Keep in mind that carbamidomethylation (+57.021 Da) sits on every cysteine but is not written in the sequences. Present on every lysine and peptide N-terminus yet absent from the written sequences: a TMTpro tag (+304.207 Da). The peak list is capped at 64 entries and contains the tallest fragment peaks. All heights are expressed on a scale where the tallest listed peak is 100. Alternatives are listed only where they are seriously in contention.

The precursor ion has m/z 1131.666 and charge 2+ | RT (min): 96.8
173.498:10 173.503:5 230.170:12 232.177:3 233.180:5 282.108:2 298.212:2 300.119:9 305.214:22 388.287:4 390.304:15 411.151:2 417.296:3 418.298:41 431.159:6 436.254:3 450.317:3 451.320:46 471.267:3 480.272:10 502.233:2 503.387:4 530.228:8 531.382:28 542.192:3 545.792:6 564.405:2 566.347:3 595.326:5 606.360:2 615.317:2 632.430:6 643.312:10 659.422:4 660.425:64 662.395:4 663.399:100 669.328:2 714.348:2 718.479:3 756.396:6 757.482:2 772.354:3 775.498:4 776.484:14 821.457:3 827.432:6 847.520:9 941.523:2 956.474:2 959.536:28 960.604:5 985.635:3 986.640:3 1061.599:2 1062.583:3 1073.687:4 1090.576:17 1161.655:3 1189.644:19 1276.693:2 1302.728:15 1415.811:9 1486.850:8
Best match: LLEPSDMVLLAIPDK
Probability: 0.99
Mods: only the fixed ones
Calculated monoisotopic mass: 2261.3202 Da
Bonds covered: 13 of 14
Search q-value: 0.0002
Measured neutral mass: 2261.317 Da
Residues whose order the peaks leave open: S5-D6
Matched peaks:
  282.108 int. PSD-H2O
  298.212 int. LLA
  300.119 int. PSD
  305.214 tag ion
  390.304 a1
  418.298 b1
  431.159 int. PSDM
  451.320 y1
  503.387 a2
  530.228 int. PSDMV
  531.382 b2
  566.347 y2
  632.430 a3
  643.312 int. PSDMVL
  660.425 b3
  663.399 y3
  757.482 b4
  776.484 y4
  847.520 y5
  941.523 b6-H2O
  959.536 b6
  960.604 y6
  1062.583 a7
  1073.687 y7
  1090.576 b7
  1161.655 a8
  1189.644 b8
  1302.728 b9
  1415.811 b10
  1486.850 b11
Another precursor seems to contribute: MGLVDQLVDPLGPGIK, charge 2, m/z 1130.66; its peaks: y2 564.405, b3 606.360, y4 718.479, y5 775.498, y7 985.635, b7 1061.599

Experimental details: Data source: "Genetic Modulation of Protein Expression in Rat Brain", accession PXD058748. The analysed material came from Rattus norvegicus. Sample conditions: material: whole brain. Enzyme used for proteolysis: trypsin. Instrument: Orbitrap Fusion; fragmentation: HCD.